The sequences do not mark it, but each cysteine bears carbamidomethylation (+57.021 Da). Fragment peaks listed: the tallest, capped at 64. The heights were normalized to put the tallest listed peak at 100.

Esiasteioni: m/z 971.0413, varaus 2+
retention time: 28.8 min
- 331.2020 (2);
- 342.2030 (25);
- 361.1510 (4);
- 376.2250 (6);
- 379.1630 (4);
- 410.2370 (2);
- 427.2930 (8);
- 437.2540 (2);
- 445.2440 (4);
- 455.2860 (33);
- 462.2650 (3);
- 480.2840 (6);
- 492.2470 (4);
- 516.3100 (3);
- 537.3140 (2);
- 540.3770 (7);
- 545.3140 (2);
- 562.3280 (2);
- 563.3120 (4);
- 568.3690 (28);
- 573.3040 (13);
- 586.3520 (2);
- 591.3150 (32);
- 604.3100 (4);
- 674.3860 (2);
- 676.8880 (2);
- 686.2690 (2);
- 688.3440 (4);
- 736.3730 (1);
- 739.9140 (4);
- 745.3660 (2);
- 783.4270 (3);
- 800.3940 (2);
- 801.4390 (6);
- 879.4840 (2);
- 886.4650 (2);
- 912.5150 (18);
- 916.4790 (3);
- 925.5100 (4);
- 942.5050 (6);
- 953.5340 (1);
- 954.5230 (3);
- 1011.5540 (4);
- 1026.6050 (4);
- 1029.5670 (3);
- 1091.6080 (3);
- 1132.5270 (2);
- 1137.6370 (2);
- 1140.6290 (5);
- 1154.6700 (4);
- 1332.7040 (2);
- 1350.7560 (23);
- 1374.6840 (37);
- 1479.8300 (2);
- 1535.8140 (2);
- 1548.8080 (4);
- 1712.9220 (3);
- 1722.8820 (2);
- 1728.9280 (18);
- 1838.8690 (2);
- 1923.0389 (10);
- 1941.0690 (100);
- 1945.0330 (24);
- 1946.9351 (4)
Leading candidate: LVYSQPLDLPEAVEVIR (confidence 0.99)
Error: +3.2 ppm | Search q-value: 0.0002 | Protein: DmX-like protein 2 (Dmxl2, Q8BPN8) | Residues: 977-993 | Taxon: Mus musculus | Precursor neutral mass: 1940.068 Da | Order not fixed by the main ion series: L1-V2, P6-L7, P10-V13, E14-R17
Fragment matches:
ion	m/z
internal YSQ-18	361.15
b(3)	376.23
internal YSQ	379.16
b(4)-18	445.24
y(4)	516.31
b(5)-18	573.30
b(5)	591.32
y(13)^2	739.91
y(14)^2	783.43
b(7)	801.44
y(8)	912.52
b(8)	916.48
b(9)-18	1011.55
b(9)	1029.57
y(10)	1140.63
y(12)	1350.76
y(14)-17	1548.81
y(15)	1728.93
parent	1941.07
Another precursor seems to contribute: IIDLIPDGYPQISCLPK [z=2] - b(3) 342.20, b(4) 455.29, b(5) 568.37, y(5) 604.31, y(8) 942.51

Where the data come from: The sample originates from Mus musculus. Recorded for this sample: extract: BONCAT-labelled protein enrichment (DBCO beads). Digestion was done with trypsin. Data were collected on timsTOF Pro.